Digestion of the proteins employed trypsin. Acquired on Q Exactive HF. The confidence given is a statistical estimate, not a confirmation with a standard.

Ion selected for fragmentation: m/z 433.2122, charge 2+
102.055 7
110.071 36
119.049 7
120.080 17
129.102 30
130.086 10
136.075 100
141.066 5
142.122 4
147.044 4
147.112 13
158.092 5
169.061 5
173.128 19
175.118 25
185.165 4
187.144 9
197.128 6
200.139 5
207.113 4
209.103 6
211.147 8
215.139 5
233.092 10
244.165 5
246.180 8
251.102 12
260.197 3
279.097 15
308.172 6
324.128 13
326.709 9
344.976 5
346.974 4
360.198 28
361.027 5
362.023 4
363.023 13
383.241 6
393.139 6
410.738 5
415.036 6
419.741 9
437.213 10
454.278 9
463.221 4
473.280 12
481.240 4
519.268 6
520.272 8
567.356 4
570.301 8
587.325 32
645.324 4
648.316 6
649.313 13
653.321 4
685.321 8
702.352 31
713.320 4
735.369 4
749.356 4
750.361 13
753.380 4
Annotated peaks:
136.075: immonium Y
587.325: y_5
702.352: y_6
360.198: y_3
175.118: y_1
279.097: b_2
251.102: a_2
473.280: y_4
685.321: y_6-NH3
570.301: y_5-NH3
393.139: b_3
158.092: y_1-NH3
Match: YDNIGQR (confidence 0.99)
PTMs: none; Chemical formula: C36H56N12O13; Explained intensity: 40%; Bond coverage: 5 of 6; Observed mass: 864.410 Da; Order not fixed by the main ion series: G5-Q6